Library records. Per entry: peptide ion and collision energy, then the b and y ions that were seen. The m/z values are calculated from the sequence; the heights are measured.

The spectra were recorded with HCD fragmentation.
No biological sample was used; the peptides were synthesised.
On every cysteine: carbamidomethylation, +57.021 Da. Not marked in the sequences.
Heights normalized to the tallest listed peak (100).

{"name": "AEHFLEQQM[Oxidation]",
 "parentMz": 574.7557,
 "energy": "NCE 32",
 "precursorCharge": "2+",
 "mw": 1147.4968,
 "ions": [[166.053, 100, "y1"], [201.087, 3, "b2"], [294.112, 16, "y2"], [338.146, 74, "b3"], [364.174, 2, "b6++"], [422.170, 4, "y3"], [428.203, 9, "b7++"], [485.214, 80, "b4"], [492.233, 2, "b8++"], [551.213, 2, "y4"], [598.298, 62, "b5"], [727.341, 59, "b6"], [855.400, 33, "b7"], [948.424, 2, "y7"], [983.458, 12, "b8"]]}

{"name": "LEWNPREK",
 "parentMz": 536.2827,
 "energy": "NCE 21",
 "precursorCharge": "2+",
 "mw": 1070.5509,
 "ions": [[147.113, 5, "y1"], [243.134, 47, "b2"], [276.155, 2, "y2"], [415.219, 100, "y6++"], [429.213, 9, "b3"], [432.257, 2, "y3"], [479.741, 25, "y7++"], [529.309, 40, "y4"], [543.256, 11, "b4"], [643.352, 26, "y5"], [829.432, 52, "y6"], [925.453, 5, "b7"], [958.474, 4, "y7"]]}

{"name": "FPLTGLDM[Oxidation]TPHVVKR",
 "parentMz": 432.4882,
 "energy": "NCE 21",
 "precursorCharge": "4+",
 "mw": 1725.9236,
 "ions": [[175.119, 2, "y1"], [245.128, 4, "b2"], [319.708, 8, "y5++"], [328.520, 3, "y8+++"], [358.213, 4, "b3"], [366.862, 15, "y9+++"], [368.235, 23, "y6++"], [402.282, 3, "y3"], [404.557, 8, "y10+++"], [418.759, 19, "y7++"], [457.247, 1, "y12+++"], [459.260, 3, "b4"], [492.276, 29, "y8++"], [494.941, 3, "y13+++"], [516.282, 51, "b5"], [527.292, 9, "y14+++"], [549.790, 100, "y9++"], [606.332, 4, "y10++"], [629.366, 11, "b6"], [634.843, 6, "y11++"], [685.366, 4, "y12++"], [735.462, 4, "y6"], [744.393, 10, "b7"]]}

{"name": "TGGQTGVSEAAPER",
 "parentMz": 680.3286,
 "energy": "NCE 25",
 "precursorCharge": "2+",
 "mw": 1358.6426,
 "ions": [[159.076, 5, "b2"], [175.119, 6, "y1"], [216.098, 3, "b3"], [304.162, 2, "y2"], [344.156, 29, "b4"], [401.214, 86, "y3"], [445.204, 17, "b5"], [472.251, 29, "y4"], [502.226, 6, "b6"], [508.754, 3, "y10++"], [543.289, 25, "y5"], [572.783, 5, "y11++"], [601.294, 30, "b7"], [629.805, 2, "y13++"], [672.331, 25, "y6"], [688.326, 4, "b8"], [759.363, 100, "y7"], [817.369, 4, "b9"], [858.432, 19, "y8"], [888.406, 9, "b10"], [915.453, 62, "y9"], [959.443, 23, "b11"], [1016.501, 51, "y10"], [1185.538, 1, "b13"], [1201.581, 1, "y12"]]}